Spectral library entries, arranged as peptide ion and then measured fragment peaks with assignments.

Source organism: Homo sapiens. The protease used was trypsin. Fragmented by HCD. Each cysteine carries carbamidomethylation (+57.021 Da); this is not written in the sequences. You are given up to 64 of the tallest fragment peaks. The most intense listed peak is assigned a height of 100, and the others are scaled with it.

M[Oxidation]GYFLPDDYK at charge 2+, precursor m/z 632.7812
1127.50=6
1117.52=10 = y9
1060.49=11 = y8
897.43=50 = y7
750.37=30 = y6
732.36=3 = y6-H2O
715.43=1
637.28=100 = y5
628.28=4 = b5
624.27=5 = parent-NH3 2+
619.27=7 = y5-H2O
604.26=2
600.78=13 = parent-CH4SO 2+
600.28=6 = a5
588.27=1
583.25=2
564.28=8 = b5-CH4SO
540.23=4 = y4
536.29=2
515.20=9 = b4
509.19=2
498.17=2
491.18=8 = internal-PDDY
487.20=5 = a4
463.18=8
451.20=4 = b4-CH4SO
441.20=3 = internal-LPDD
436.19=2
434.17=2
425.20=11 = y3
408.19=2
378.15=2
368.13=53 = b3
350.11=3 = b3-H2O
340.13=11 = a3
328.11=17 = internal-PDD
313.02=3
311.14=3 = internal-YF
310.18=26 = y2
304.13=15 = b3-CH4SO
292.16=2 = y2-H2O
286.12=2
283.14=2 = internal-YF-CO
276.13=7
276.10=7
231.08=2
230.09=2
213.09=2 = internal-PD
205.06=29 = b2
177.07=10 = a2
147.11=7 = y1
141.07=4 = b2-CH4SO
136.08=29 = imm Y
130.09=3 = y1-NH3
129.10=6 = y1-H2O
120.08=7 = imm F
113.07=2
Certainty: 0.99